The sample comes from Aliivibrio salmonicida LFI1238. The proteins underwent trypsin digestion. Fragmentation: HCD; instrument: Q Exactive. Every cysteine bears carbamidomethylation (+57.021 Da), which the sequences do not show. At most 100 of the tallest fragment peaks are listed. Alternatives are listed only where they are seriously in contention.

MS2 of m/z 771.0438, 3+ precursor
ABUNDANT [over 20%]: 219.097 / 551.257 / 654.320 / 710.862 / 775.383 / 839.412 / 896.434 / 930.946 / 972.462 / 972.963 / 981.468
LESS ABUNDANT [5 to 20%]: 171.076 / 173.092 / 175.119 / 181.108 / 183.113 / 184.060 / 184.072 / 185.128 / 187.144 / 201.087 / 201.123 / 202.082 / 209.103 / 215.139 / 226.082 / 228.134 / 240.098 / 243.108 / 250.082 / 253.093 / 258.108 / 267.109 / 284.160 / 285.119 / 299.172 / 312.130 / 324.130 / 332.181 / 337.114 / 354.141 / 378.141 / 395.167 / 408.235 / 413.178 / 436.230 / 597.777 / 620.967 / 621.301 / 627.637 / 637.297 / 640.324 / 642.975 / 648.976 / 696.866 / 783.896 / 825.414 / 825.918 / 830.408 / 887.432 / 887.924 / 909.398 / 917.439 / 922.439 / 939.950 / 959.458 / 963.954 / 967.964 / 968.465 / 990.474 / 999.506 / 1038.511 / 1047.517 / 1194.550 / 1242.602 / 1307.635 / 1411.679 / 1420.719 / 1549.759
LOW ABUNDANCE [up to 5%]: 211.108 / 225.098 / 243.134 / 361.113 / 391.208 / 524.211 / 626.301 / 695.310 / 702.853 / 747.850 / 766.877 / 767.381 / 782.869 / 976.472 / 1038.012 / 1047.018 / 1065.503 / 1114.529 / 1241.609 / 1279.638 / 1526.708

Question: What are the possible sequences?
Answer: LNAHDGSVDRELLEQNSTLAE (prob. 0.99)

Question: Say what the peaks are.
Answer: 219.10 [y2], 332.18 [y3], 228.13 [b2], 299.17 [b3], 436.23 [b4], 551.26 [b5], 695.31 [b7], 909.40 [b9], 1065.50 [b10], 1194.55 [b11], 597.78 [b11²⁺], 1307.64 [b12], 654.32 [b12²⁺], 1420.72 [b13], 710.86 [b13²⁺], 1549.76 [b14], 775.38 [b14²⁺], 839.41 [b15²⁺], 896.43 [b16²⁺], 939.95 [b17²⁺], 990.47 [b18²⁺], 1047.02 [b19²⁺], 201.09 [y2-H2O], 211.11 [b2-NH3], 766.88 [b14-NH3²⁺], 830.41 [b15-H2O²⁺], 887.43 [b16-H2O²⁺], 887.92 [b16-NH3²⁺], 930.95 [b17-H2O²⁺], 981.47 [b18-H2O²⁺], 1038.01 [b19-H2O²⁺], 1038.51 [b19-NH3²⁺], 408.24 [a4], 1279.64 [a12], 181.11 [int AH-CO], 184.07 [int NS-H2O], 185.13 [int LA], 187.14 [int TL-CO], 202.08 [int NS], 209.10 [int AH], 215.14 [int TL], 225.10 [int HD-CO], 240.10 [int EQ-H2O], 243.11 [int QN], 243.13 [int EL], 253.09 [int HD], 258.11 [int EQ], 324.13 [int AHD], 767.38 [b14-NH3²⁺+i], 1047.52 [b19²⁺+i]

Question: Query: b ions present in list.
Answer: b2, b3, b4, b5, b7, b9, b10, b11, b12, b13, b14, b15, b16, b17, b18 and b19.

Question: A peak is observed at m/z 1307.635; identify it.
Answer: The ion at m/z 1307.635 is b12, corresponding to the first 12 residues (LNAHDGSVDREL), charge 1+.

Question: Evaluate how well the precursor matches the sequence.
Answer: Taking 771.0435 as the calculated m/z, the error equals +0.3 ppm.